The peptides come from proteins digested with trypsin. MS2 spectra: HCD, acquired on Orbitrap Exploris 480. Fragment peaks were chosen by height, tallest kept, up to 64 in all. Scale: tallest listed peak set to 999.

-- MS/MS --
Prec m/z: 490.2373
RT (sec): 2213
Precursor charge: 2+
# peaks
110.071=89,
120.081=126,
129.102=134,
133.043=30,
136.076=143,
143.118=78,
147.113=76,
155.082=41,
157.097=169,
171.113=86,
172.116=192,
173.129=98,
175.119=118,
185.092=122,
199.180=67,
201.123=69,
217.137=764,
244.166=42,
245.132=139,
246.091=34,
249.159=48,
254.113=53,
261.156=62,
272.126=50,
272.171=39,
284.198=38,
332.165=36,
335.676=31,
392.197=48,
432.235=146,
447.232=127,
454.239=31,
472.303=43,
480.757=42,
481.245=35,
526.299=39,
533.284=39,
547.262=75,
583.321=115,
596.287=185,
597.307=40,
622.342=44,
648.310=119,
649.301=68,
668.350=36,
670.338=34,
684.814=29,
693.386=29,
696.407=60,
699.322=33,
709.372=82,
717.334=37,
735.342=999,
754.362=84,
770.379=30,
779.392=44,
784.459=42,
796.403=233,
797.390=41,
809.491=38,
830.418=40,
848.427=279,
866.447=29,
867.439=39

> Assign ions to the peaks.
735.342 [y8] | 217.137 [a2] | 848.427 [y9] | 245.132 [b2] | 447.232 [y4] | 648.310 [y7] | 175.119 [y1] | 173.129 [int LS-28] | 201.123 [int LS] | 830.418 [y9-18] | 717.334 [y8-18] | 332.165 [b3]

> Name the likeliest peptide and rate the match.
{"MLSGSGSQGR": "95%"}
Probable second peptide in the scan: SPSIGFMNK, 2+, precursor 490.75. Ions: 147.113 [y1] | 185.092 [b2] | 261.156 [y2] | 272.126 [b3] | 392.197 [y3] | 596.287 [y5] | 709.372 [y6] | 796.403 [y7]